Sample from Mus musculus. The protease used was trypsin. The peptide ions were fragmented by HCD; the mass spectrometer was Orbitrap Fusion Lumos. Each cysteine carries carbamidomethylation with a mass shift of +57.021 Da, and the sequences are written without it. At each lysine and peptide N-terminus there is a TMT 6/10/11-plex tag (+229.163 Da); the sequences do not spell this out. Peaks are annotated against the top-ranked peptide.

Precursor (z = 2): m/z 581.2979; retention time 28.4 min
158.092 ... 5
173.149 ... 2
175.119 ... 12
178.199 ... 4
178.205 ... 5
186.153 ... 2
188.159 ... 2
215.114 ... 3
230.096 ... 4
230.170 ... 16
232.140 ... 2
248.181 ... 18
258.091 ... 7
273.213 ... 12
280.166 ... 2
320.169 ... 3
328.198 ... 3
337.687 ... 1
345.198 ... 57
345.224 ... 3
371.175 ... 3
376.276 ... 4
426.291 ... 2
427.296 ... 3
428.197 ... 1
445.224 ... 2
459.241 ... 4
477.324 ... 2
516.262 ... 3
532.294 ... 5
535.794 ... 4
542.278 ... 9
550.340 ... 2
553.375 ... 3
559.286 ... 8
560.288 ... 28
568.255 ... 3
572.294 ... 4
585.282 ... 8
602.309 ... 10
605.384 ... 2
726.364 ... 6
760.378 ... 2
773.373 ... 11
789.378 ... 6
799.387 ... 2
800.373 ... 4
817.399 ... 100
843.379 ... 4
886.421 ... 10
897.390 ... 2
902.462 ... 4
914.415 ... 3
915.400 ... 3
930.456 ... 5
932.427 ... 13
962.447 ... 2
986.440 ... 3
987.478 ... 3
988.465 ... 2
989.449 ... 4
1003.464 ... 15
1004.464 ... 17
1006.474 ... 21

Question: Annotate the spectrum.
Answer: 158.09 y1-NH3 | 175.12 y1 | 215.11 y2-NH3 | 230.10 internal PC-CO | 230.17 cleaved tag | 232.14 y2 | 258.09 internal PC | 328.20 y3-NH3 | 345.20 b1 | 345.22 y3 | 371.18 internal PCL | 428.20 internal PCLG | 459.24 b3 | 532.29 a4 | 542.28 b4-H2O | 560.29 b4 | 572.29 p-H2O++ | 585.28 y5-NH3 | 602.31 y5 | 760.38 y7 | 799.39 y8-H2O | 800.37 y8-NH3 | 817.40 y8 | 902.46 a7 | 930.46 b7 | 987.48 b8

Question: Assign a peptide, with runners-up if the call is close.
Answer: N[Deamidated]GGTPCLGR
Reliability: firm, 99%